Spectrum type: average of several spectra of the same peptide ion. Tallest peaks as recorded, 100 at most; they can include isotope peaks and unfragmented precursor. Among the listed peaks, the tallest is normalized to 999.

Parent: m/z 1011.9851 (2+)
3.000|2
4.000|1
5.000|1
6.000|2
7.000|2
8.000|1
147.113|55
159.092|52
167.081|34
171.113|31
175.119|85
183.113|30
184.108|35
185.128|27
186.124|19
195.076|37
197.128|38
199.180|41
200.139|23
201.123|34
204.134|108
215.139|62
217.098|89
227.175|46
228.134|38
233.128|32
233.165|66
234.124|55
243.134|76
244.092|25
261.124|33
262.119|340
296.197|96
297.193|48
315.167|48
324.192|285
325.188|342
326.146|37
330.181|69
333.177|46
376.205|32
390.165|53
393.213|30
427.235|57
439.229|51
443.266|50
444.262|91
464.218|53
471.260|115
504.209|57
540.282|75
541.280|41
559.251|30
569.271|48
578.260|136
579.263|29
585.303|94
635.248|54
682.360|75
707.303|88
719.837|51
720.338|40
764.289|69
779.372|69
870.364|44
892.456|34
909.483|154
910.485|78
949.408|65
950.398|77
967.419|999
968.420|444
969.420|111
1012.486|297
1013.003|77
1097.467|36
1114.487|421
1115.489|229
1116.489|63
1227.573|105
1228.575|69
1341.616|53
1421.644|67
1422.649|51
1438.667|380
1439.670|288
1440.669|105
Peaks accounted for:
y8: 967.419
y8+i: 968.420
y9: 1114.487
y12: 1438.667
PNL internal: 325.188
FN internal: 262.119
y12+i: 1439.670
b3: 324.192
y9+i: 1115.489
b8: 909.483
y5: 578.260
b4: 471.260
y8+2i: 969.420
y2: 204.134
y10: 1227.573
y12+2i: 1440.669
a3: 296.197
b5: 585.303
y6: 707.303
b8+i: 910.485
y8-17: 950.398
b6: 682.360
PYENME internal: 764.289
b7-17: 779.372
y10+i: 1228.575
y12-17: 1421.644
y8-18: 949.408
y9+2i: 1116.489
PYEN internal: 504.209
FN-28 internal: 234.124
y1: 147.113
PYENM internal: 635.248
y4: 464.218
y11: 1341.616
PYE internal: 390.165
y12-17+i: 1422.649
NPNL internal: 439.229
y12(2+): 719.837
a4: 443.266
y3-18: 315.167
y3: 333.177
y7: 870.364
y12(2+)+i: 720.338
NL internal: 228.134
NPN internal: 326.146
y9-17: 1097.467
b8-17: 892.456
PY internal: 261.124
PY-28 internal: 233.128
a2: 183.113
y5+i: 579.263
EN internal: 244.092
NL-28 internal: 200.139
y2-18: 186.124
Candidate: Q(-17.03)VIFNPNLFPYENMEGK
Certainty: confident, 99%
Alternatives: -
Modifications: cyclisation to pyroglutamate on Q1 | Formula: C94H135N21O27S | Theoretical neutral mass: 2021.9557 Da | Intensity explained: 80% | From protein: UPF0227 protein YcfP (ycfP, P0A8E1) | Residues: 85-101 | Species: Escherichia coli

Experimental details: Sample organism: Escherichia coli. Ion dissociation was performed by HCD.